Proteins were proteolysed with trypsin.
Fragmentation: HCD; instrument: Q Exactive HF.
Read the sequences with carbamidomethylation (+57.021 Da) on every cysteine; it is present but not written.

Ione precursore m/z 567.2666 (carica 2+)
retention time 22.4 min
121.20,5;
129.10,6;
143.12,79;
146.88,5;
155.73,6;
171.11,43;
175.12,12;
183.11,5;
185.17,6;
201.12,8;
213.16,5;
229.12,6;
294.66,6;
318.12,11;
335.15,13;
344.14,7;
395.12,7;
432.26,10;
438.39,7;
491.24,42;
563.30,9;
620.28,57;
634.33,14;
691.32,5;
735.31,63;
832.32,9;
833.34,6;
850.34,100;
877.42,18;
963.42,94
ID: AVIDDEGVCR
Estimated confidence: firm, 99%
Modified residues: only the fixed ones
Chemical formula: C45H76N14O18S
Precursor mass error: +0.3 ppm
Share of listed intensity explained: 84%
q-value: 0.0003
Precursor neutral mass: 1132.519 Da
Order taken from the database: A1-V2, G7-V8
Fragment matches: y1 (175.12) | y2 (335.15) | y4 (491.24) | y5 (620.28) | y6 (735.31) | y7 (850.34) | y8 (963.42) | b2 (171.11) | y2-NH3 (318.12) | y7-H2O (832.32) | a2 (143.12) | int VI-CO (185.17) | int ID-CO (201.12) | int VI (213.16) | int ID (229.12) | int IDD (344.14)